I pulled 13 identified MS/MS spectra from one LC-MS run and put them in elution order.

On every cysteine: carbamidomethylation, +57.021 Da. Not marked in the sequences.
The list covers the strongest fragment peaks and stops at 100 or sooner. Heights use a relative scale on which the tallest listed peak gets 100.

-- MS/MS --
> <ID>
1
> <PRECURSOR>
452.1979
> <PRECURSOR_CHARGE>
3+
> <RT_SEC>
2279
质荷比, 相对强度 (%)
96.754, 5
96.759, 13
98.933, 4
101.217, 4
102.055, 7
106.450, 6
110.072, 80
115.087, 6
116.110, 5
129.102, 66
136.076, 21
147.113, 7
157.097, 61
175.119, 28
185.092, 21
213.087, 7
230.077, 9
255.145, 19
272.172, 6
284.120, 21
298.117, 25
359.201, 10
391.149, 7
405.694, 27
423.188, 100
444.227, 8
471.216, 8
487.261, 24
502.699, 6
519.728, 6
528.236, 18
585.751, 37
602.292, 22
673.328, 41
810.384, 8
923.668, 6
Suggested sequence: SPDNMHADQSPR
Conf.: 99%
Error: -1.0 ppm
Observed mass: 1353.572 Da
Stretches of unproven order: none
Identified fragments: 175.119 -> y1 | 272.172 -> y2 | 359.201 -> y3 | 487.261 -> y4 | 602.292 -> y5 | 673.328 -> y6 | 810.384 -> y7 | 405.694 -> y7++ | 471.216 -> y8++ | 528.236 -> y9++ | 585.751 -> y10++ | 423.188 -> y11+++ | 185.092 -> b2 | 255.145 -> y2-NH3 | 519.728 -> y9-NH3++ | 157.097 -> a2 | 213.087 -> int(PD) | 230.077 -> int(DN) | 110.072 -> imm. H

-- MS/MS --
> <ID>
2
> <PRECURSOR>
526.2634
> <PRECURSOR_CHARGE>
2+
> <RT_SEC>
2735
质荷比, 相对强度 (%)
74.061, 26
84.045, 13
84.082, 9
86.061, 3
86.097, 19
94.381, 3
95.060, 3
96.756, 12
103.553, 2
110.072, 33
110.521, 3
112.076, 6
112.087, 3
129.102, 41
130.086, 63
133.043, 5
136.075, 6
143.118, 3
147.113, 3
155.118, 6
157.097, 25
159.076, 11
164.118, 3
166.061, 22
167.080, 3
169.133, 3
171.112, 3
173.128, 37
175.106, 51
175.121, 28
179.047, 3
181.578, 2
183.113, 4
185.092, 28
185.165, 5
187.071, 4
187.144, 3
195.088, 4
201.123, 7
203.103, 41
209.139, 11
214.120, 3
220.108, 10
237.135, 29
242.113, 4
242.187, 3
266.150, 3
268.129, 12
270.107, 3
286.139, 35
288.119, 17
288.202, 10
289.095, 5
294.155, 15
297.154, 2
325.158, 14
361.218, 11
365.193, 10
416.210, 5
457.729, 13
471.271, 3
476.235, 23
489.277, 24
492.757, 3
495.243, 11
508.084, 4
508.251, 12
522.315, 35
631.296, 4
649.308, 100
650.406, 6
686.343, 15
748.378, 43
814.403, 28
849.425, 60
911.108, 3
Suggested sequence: TTTVCQSVR
Conf.: 99%
Error: -0.5 ppm
Observed mass: 1050.512 Da
Stretches of unproven order: S7-V8
Identified fragments: 175.121 -> y1 | 361.218 -> y3 | 489.277 -> y4 | 649.308 -> y5 | 325.158 -> y5++ | 748.378 -> y6 | 849.425 -> y7 | 203.103 -> b2 | 471.271 -> y4-H2O | 631.296 -> y5-H2O | 416.210 -> y7-H2O++ | 185.092 -> b2-H2O | 286.139 -> b3-H2O | 74.061 -> a1 | 175.106 -> a2 | 173.128 -> int(TV-CO) | 183.113 -> int(TV-H2O) | 201.123 -> int(TV) | 289.095 -> int(CQ) | 84.045 -> imm. Q-NH3 | 112.087 -> imm. R-NH3 | 133.043 -> imm. C(cam)

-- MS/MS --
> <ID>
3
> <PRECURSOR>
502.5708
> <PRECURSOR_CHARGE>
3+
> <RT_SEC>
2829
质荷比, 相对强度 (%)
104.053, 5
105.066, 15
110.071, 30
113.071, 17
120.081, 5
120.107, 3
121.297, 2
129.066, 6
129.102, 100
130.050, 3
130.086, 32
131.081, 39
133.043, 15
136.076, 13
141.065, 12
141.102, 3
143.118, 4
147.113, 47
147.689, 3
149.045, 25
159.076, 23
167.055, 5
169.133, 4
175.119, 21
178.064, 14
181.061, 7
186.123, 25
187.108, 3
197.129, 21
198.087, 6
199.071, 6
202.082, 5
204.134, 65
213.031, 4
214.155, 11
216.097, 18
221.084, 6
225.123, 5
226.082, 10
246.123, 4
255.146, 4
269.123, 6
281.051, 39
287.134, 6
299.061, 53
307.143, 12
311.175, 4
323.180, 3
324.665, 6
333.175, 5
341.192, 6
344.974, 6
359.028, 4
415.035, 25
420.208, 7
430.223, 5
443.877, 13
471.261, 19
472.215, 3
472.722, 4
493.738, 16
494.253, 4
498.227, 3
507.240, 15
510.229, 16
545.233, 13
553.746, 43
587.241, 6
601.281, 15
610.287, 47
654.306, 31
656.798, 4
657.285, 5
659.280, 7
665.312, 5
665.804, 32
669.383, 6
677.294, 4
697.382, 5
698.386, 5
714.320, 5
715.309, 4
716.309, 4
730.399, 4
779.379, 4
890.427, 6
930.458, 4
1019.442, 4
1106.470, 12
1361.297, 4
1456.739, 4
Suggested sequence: ASQLSNNHFSSEGK
Conf.: 99%
Error: -0.0 ppm
Observed mass: 1504.691 Da
Stretches of unproven order: A1-S2, N6-H8
Identified fragments: 147.113 -> y1 | 204.134 -> y2 | 333.175 -> y3 | 420.208 -> y4 | 507.240 -> y5 | 654.306 -> y6 | 1019.442 -> y9 | 510.229 -> y9++ | 553.746 -> y10++ | 610.287 -> y11++ | 159.076 -> b2 | 287.134 -> b3 | 129.102 -> y1-H2O | 130.086 -> y1-NH3 | 186.123 -> y2-H2O | 187.108 -> y2-NH3 | 545.233 -> y10-NH3++ | 601.281 -> y11-H2O++ | 665.312 -> y12-H2O++ | 665.804 -> y12-NH3++ | 141.065 -> b2-H2O | 269.123 -> b3-H2O | 131.081 -> a2 | 198.087 -> int(SQ-H2O) | 202.082 -> int(SN) | 216.097 -> int(SQ) | 110.071 -> imm. H | 120.081 -> imm. F

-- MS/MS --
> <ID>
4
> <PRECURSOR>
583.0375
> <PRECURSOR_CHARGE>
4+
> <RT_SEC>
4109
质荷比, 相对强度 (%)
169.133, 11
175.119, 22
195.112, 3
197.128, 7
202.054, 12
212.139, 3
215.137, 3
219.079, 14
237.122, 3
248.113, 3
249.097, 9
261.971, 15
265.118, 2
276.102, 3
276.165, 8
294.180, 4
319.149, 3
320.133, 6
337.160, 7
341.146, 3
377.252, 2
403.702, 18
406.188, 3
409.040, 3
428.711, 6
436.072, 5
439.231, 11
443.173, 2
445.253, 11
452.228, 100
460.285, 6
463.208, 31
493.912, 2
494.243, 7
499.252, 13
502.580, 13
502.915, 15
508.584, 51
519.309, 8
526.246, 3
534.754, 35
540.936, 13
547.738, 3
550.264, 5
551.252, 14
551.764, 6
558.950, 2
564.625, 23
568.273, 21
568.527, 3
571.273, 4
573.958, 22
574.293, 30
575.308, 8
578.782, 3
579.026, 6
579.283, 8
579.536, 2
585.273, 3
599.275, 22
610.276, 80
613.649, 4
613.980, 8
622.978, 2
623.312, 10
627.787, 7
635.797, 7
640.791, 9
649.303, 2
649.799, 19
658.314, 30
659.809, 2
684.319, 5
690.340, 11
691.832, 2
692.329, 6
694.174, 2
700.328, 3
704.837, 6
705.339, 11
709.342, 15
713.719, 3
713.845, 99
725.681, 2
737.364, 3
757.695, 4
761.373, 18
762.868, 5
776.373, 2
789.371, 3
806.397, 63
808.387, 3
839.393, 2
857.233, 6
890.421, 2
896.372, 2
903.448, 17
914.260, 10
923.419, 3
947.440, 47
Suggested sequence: RPCGQTRPDETKPPVFGACR
Conf.: 99%
Error: -0.3 ppm
Observed mass: 2328.121 Da
Stretches of unproven order: R1-Q5, T6-R7, P8-D9, E10-T11, A18-C19
Identified fragments: 175.119 -> y1 | 406.188 -> y3 | 463.208 -> y4 | 610.276 -> y5 | 709.342 -> y6 | 806.397 -> y7 | 403.702 -> y7++ | 903.448 -> y8 | 452.228 -> y8++ | 737.364 -> y13++ | 599.275 -> b5 | 428.711 -> b7++ | 534.754 -> b9++ | 649.799 -> b11++ | 713.845 -> b12++ | 508.584 -> b13+++ | 540.936 -> b14+++ | 573.958 -> b15+++ | 622.978 -> b16+++ | 789.371 -> y7-NH3 | 839.393 -> b7-NH3 | 640.791 -> b11-H2O++ | 704.837 -> b12-H2O++ | 705.339 -> b12-NH3++ | 571.273 -> a5 | 578.782 -> precursor-NH3++++ | 169.133 -> int(PV-CO) | 195.112 -> int(PP) | 197.128 -> int(PV) | 294.180 -> int(PPV) | 443.173 -> int(PCGQ) | 574.293 -> b15+++ 13C

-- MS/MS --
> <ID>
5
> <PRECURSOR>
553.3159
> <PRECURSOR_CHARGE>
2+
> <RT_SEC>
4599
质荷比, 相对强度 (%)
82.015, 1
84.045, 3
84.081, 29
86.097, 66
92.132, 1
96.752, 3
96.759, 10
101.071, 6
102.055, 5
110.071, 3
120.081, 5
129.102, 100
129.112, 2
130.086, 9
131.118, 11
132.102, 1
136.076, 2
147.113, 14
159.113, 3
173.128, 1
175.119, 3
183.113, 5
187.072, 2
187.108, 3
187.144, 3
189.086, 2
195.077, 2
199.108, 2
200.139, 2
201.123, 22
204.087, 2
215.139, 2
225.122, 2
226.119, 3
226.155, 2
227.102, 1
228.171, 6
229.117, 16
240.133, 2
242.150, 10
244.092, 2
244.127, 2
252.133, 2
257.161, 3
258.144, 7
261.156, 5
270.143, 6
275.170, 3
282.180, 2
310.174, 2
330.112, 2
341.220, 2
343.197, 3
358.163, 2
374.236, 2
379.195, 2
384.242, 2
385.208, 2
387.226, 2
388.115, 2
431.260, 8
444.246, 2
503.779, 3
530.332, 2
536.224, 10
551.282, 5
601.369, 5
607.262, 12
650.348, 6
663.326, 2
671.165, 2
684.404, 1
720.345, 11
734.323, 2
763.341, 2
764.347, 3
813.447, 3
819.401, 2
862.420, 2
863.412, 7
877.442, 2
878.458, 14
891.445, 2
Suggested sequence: VKDLVFEQK
Conf.: 99%
Error: -0.6 ppm
Observed mass: 1104.617 Da
Stretches of unproven order: F6-E7
Identified fragments: 147.113 -> y1 | 275.170 -> y2 | 551.282 -> y4 | 650.348 -> y5 | 878.458 -> y7 | 503.779 -> y8++ | 228.171 -> b2 | 343.197 -> b3 | 129.102 -> y1-H2O | 130.086 -> y1-NH3 | 257.161 -> y2-H2O | 258.144 -> y2-NH3 | 684.404 -> b6-H2O | 813.447 -> b7-H2O | 84.045 -> imm. E-H2O | 84.081 -> imm. K-NH3 | 86.097 -> imm. L/I | 101.071 -> imm. Q | 102.055 -> imm. E | 120.081 -> imm. F

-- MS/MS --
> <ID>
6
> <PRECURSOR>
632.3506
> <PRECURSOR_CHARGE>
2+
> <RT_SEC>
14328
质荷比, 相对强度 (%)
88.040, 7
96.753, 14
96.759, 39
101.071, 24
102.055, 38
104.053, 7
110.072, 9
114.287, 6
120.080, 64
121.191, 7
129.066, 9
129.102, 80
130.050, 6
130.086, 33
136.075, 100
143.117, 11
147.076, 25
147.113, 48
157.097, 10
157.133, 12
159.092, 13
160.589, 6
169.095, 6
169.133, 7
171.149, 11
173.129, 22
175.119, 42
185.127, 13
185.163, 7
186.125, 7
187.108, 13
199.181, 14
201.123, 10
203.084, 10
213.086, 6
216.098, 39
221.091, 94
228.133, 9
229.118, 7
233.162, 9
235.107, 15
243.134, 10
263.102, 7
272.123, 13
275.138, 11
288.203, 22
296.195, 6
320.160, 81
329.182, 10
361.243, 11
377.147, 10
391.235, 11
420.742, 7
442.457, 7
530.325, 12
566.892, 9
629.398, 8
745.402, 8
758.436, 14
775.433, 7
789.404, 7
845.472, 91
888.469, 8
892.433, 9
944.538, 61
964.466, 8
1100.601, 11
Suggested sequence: YGVVSEVELLR
Conf.: 99%
Error: -0.3 ppm
Observed mass: 1262.687 Da
Stretches of unproven order: Y1-G2, E8-L9
Identified fragments: 175.119 -> y1 | 288.203 -> y2 | 530.325 -> y4 | 629.398 -> y5 | 758.436 -> y6 | 845.472 -> y7 | 944.538 -> y8 | 221.091 -> b2 | 320.160 -> b3 | 203.084 -> b2-H2O | 102.055 -> imm. E | 136.075 -> imm. Y

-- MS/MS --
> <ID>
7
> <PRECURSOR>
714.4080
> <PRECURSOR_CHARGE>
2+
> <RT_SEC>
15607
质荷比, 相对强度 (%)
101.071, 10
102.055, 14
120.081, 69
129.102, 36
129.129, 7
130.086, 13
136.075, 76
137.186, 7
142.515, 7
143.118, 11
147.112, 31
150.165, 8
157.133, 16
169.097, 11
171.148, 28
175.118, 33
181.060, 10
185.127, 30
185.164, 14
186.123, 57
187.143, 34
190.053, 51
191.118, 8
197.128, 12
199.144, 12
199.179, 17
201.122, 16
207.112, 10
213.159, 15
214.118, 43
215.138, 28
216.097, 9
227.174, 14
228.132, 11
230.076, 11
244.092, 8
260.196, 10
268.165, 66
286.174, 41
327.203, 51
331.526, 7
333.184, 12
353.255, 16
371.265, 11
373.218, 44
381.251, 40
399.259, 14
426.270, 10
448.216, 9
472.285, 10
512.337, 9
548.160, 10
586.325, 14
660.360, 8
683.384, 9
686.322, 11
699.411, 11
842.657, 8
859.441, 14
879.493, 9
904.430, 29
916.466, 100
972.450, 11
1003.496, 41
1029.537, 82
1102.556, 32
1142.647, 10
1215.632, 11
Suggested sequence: LATILGCINVPTR
Conf.: 99%
Error: +3.4 ppm
Observed mass: 1426.801 Da
Stretches of unproven order: L1-A2, P11-T12
Identified fragments: 175.118 -> y1 | 373.218 -> y3 | 472.285 -> y4 | 586.325 -> y5 | 699.411 -> y6 | 859.441 -> y7 | 916.466 -> y8 | 1029.537 -> y9 | 185.127 -> b2 | 286.174 -> b3 | 399.259 -> b4 | 512.337 -> b5 | 268.165 -> b3-H2O | 381.251 -> b4-H2O | 157.133 -> a2 | 371.265 -> a4 | 327.203 -> int(INV)

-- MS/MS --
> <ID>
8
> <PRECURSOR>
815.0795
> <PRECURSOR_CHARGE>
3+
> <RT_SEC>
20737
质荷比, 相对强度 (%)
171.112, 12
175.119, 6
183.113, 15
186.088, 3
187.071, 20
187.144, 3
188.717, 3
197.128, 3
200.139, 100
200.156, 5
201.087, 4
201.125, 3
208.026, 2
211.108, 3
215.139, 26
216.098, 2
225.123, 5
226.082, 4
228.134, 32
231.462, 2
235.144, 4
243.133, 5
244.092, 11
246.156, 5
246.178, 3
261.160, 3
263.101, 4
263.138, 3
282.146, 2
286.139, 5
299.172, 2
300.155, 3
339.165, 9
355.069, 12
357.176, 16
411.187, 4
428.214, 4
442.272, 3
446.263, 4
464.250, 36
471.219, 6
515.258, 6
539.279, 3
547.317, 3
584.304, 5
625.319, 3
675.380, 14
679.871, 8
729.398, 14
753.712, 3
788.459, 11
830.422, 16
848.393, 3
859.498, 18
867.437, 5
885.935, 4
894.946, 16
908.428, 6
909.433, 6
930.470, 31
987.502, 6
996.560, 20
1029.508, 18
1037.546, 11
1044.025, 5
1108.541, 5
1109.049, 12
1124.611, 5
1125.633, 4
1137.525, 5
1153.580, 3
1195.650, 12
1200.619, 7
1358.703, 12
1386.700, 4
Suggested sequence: NIENLAESDVYAQHALQTTVAR
Conf.: 99%
Error: +1.1 ppm
Observed mass: 2442.217 Da
Stretches of unproven order: N1-I2, S8-D9, T18-V20
Identified fragments: 175.119 -> y1 | 246.156 -> y2 | 547.317 -> y5 | 675.380 -> y6 | 788.459 -> y7 | 859.498 -> y8 | 996.560 -> y9 | 1124.611 -> y10 | 1195.650 -> y11 | 1358.703 -> y12 | 679.871 -> y12++ | 729.398 -> y13++ | 830.422 -> y15++ | 894.946 -> y16++ | 930.470 -> y17++ | 1044.025 -> y19++ | 1108.541 -> y20++ | 228.134 -> b2 | 357.176 -> b3 | 471.219 -> b4 | 584.304 -> b5 | 885.935 -> y16-H2O++ | 211.108 -> b2-NH3 | 339.165 -> b3-H2O | 200.139 -> a2 | 171.112 -> int(VA) | 183.113 -> int(TV-H2O) | 201.087 -> int(AE) | 201.125 -> int(TV) | 215.139 -> int(IE-CO) | 216.098 -> int(EN-CO) | 225.123 -> int(IE-H2O) | 226.082 -> int(EN-H2O) | 235.144 -> int(VY-CO) | 243.133 -> int(IE) | 244.092 -> int(EN) | 263.138 -> int(VY) | 299.172 -> int(NLA) | 428.214 -> int(ENLA) | 1109.049 -> y20++ 13C

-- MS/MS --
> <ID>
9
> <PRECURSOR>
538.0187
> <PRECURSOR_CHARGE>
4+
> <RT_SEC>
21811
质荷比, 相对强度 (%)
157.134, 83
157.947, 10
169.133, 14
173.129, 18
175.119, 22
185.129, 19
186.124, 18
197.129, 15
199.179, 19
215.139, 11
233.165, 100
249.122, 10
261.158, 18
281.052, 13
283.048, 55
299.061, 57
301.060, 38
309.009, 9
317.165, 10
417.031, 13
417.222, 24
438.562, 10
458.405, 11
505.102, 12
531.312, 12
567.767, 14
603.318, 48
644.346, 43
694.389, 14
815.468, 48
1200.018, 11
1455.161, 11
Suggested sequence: GKMPMKDVDDQIFNIQNR
Conf.: 90%
Error: +0.0 ppm
Observed mass: 2148.046 Da
Stretches of unproven order: G1-K2, P4-F13, N14-I15, Q16-N17
Identified fragments: 175.119 -> y1 | 417.222 -> y3 | 644.346 -> y5 | 186.124 -> b2 | 317.165 -> b3

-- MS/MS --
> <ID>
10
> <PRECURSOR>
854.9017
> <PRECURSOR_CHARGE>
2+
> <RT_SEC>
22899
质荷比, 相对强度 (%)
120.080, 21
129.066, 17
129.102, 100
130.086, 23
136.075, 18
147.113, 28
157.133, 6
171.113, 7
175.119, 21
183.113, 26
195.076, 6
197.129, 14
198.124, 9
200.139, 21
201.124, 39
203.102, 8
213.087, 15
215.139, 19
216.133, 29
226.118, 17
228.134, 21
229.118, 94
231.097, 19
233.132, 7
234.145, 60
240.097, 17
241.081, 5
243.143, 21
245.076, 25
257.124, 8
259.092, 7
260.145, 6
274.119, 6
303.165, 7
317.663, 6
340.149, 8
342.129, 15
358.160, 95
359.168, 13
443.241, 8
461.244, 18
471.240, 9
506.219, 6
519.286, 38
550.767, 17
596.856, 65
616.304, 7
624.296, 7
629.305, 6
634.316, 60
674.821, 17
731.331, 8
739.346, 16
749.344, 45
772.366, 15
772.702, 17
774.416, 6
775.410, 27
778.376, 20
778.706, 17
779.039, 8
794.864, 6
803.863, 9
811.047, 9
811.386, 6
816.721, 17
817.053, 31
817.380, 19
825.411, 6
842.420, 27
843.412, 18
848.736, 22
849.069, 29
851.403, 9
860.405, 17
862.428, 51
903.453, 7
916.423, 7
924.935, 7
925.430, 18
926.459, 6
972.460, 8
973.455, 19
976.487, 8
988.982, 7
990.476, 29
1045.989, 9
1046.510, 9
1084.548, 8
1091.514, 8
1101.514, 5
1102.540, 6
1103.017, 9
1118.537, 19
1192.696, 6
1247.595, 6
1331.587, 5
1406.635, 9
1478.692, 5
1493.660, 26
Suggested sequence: SKSWEDAMEAITGQR
Conf.: 90%
Error: +0.1 ppm
Observed mass: 1707.789 Da
Stretches of unproven order: W4-E5, A7-M8, E9-I11, T12-G13
Identified fragments: 175.119 -> y1 | 461.244 -> y4 | 774.416 -> y7 | 976.487 -> y9 | 1091.514 -> y10 | 1493.660 -> y13 | 811.386 -> y14++ | 216.133 -> b2 | 303.165 -> b3 | 1406.635 -> b13 | 443.241 -> y4-H2O | 198.124 -> b2-H2O | 471.240 -> b4-H2O | 1331.587 -> b12-H2O
Another precursor seems to contribute: IDELNKEIEETEQQLDDRESK/3 at m/z 854.41, with 147.113 -> y1 | 229.118 -> b2 | 234.145 -> y2 | 358.160 -> b3 | 519.286 -> y4 | 634.316 -> y5 | 749.344 -> y6 | 842.420 -> b7 | 862.428 -> y7 | 1084.548 -> b9 | 1118.537 -> y9

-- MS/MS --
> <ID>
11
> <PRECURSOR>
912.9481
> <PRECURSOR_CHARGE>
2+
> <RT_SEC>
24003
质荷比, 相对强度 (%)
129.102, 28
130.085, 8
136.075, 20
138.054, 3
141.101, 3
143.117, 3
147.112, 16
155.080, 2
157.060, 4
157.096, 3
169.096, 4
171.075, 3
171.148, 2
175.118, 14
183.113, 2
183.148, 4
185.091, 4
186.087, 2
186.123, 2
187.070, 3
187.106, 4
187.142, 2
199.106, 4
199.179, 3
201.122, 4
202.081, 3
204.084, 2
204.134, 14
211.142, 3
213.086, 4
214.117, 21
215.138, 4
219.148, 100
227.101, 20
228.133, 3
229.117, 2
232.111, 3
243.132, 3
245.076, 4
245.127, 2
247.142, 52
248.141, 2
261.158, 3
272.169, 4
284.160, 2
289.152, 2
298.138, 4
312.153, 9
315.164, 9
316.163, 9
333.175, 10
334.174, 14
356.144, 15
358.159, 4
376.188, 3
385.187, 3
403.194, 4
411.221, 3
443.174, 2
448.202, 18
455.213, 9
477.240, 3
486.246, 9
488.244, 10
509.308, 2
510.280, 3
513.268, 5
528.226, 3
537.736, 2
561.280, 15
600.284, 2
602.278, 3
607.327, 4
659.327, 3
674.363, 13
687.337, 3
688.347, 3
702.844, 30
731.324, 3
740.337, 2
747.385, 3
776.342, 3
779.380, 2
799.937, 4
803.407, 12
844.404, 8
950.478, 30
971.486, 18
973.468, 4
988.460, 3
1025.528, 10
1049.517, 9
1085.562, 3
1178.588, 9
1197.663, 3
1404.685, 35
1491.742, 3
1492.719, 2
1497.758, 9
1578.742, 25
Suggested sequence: FVSSPEEVFEIIDEGK
Conf.: 99%
Error: -0.7 ppm
Observed mass: 1823.882 Da
Stretches of unproven order: F1-V2, P5-E6
Identified fragments: 147.112 -> y1 | 204.134 -> y2 | 333.175 -> y3 | 448.202 -> y4 | 561.280 -> y5 | 674.363 -> y6 | 803.407 -> y7 | 950.478 -> y8 | 1178.588 -> y10 | 1404.685 -> y12 | 702.844 -> y12++ | 1578.742 -> y14 | 247.142 -> b2 | 334.174 -> b3 | 776.342 -> b7 | 1492.719 -> b13 | 129.102 -> y1-H2O | 130.085 -> y1-NH3 | 186.123 -> y2-H2O | 187.106 -> y2-NH3 | 315.164 -> y3-H2O | 316.163 -> b3-H2O | 403.194 -> b4-H2O | 219.148 -> a2 | 157.096 -> int(SP-CO) | 185.091 -> int(SP) | 187.070 -> int(EG) | 199.106 -> int(PE-CO) | 201.122 -> int(EV-CO) | 215.138 -> int(EI-CO) | 227.101 -> int(PE) | 229.117 -> int(EV) | 243.132 -> int(EI) | 245.076 -> int(DE) | 356.144 -> int(PEE) | 358.159 -> int(EEV) | 443.174 -> int(SPEE) | 455.213 -> int(PEEV) | 602.278 -> int(PEEVF) | 731.324 -> int(PEEVFE)

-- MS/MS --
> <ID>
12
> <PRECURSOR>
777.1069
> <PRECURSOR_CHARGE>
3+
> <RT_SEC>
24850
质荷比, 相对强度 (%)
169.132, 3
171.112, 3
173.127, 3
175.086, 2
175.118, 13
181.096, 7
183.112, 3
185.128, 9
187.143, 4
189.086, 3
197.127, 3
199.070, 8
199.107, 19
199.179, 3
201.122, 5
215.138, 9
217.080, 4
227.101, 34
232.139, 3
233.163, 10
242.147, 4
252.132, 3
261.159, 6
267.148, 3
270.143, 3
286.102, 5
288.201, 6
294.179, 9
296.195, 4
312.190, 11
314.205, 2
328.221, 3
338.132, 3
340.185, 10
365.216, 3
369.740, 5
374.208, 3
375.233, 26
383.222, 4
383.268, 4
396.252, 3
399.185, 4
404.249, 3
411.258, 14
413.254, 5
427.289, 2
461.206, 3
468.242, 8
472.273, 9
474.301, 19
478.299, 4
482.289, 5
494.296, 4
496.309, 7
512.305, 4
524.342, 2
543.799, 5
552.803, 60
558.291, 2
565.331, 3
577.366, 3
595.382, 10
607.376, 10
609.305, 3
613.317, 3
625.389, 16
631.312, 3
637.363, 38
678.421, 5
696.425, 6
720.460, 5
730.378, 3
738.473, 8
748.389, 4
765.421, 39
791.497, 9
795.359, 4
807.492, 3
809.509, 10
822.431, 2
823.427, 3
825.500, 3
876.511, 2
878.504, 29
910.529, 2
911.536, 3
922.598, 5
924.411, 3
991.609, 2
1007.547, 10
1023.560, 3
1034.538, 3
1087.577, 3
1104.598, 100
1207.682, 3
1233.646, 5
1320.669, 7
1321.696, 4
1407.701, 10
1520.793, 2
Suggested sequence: LAPTLVTLLSSEPEIQYVSLR
Conf.: 99%
Error: +2.1 ppm
Observed mass: 2328.299 Da
Stretches of unproven order: L1-A2, P3-L5
Identified fragments: 175.118 -> y1 | 288.201 -> y2 | 375.233 -> y3 | 474.301 -> y4 | 637.363 -> y5 | 765.421 -> y6 | 878.504 -> y7 | 1007.547 -> y8 | 1104.598 -> y9 | 552.803 -> y9++ | 1233.646 -> y10 | 1320.669 -> y11 | 1407.701 -> y12 | 1520.793 -> y13 | 185.128 -> b2 | 496.309 -> b5 | 595.382 -> b6 | 696.425 -> b7 | 809.509 -> b8 | 922.598 -> b9 | 748.389 -> y6-NH3 | 374.208 -> y6-H2O++ | 1087.577 -> y9-NH3 | 543.799 -> y9-H2O++ | 365.216 -> b4-H2O | 478.299 -> b5-H2O | 577.366 -> b6-H2O | 678.421 -> b7-H2O | 791.497 -> b8-H2O | 991.609 -> b10-H2O | 1207.682 -> b12-H2O | 171.112 -> int(PT-CO) | 173.127 -> int(VT-CO) | 181.096 -> int(PT-H2O) | 183.112 -> int(VT-H2O) | 187.143 -> int(TL-CO) | 189.086 -> int(SE-CO) | 197.127 -> int(TL-H2O) | 199.070 -> int(SE-H2O) | 199.107 -> int(PT) | 201.122 -> int(VT) | 215.138 -> int(TL) | 217.080 -> int(SE) | 227.101 -> int(EP) | 242.147 -> int(IQ) | 252.132 -> int(APT-H2O) | 270.143 -> int(APT) | 294.179 -> int(PTL-H2O) | 296.195 -> int(TLV-H2O) | 312.190 -> int(PTL) | 314.205 -> int(TLV) | 328.221 -> int(TLL) | 340.185 -> int(PEI) | 411.258 -> int(PTLV) | 427.289 -> int(LVTL) | 468.242 -> int(PEIQ) | 512.305 -> int(PTLVT) | 625.389 -> int(PTLVTL) | 730.378 -> int(PEIQYV)

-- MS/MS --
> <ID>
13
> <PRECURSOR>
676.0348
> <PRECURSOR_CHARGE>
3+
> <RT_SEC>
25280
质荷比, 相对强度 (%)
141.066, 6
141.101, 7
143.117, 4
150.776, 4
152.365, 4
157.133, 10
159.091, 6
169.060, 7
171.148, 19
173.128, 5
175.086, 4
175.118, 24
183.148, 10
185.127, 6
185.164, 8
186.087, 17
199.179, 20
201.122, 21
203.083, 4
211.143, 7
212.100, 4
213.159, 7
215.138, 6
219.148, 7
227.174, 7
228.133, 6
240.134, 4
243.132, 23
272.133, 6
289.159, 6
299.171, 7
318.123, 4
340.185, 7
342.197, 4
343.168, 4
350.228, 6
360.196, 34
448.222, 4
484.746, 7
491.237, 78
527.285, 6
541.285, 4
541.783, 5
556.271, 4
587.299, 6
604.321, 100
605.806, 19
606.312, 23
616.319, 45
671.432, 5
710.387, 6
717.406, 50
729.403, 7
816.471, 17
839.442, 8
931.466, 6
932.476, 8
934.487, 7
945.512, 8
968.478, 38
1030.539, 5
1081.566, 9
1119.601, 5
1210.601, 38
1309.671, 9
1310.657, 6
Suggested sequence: FVIHNVEELEVLLMANR
Conf.: 90%
Error: +5.3 ppm
Observed mass: 2025.083 Da
Stretches of unproven order: F1-V6
Identified fragments: 175.118 -> y1 | 289.159 -> y2 | 360.196 -> y3 | 491.237 -> y4 | 604.321 -> y5 | 717.406 -> y6 | 816.471 -> y7 | 945.512 -> y8 | 710.387 -> b6 | 839.442 -> b7 | 968.478 -> b8 | 484.746 -> b8++ | 1081.566 -> b9 | 541.285 -> b9++ | 1210.601 -> b10 | 605.806 -> b10++ | 1309.671 -> b11 | 272.133 -> y2-NH3 | 343.168 -> y3-NH3 | 587.299 -> y5-NH3 | 219.148 -> a2 | 185.164 -> int(VI-CO) | 186.087 -> int(AN) | 199.179 -> int(LL-CO) | 203.083 -> int(MA) | 213.159 -> int(VI) | 215.138 -> int(EL-CO) | 227.174 -> int(LL) | 243.132 -> int(EL) | 541.783 -> b9++ 13C | 606.312 -> b10++ 13C

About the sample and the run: Organism: Trichoplax sp. H2. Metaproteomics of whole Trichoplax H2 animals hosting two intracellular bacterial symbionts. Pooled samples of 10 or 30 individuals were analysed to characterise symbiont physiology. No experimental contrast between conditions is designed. Sample details: material: whole animals. The proteins were cleaved with trypsin. Fragment spectra were generated by HCD and measured on Q Exactive.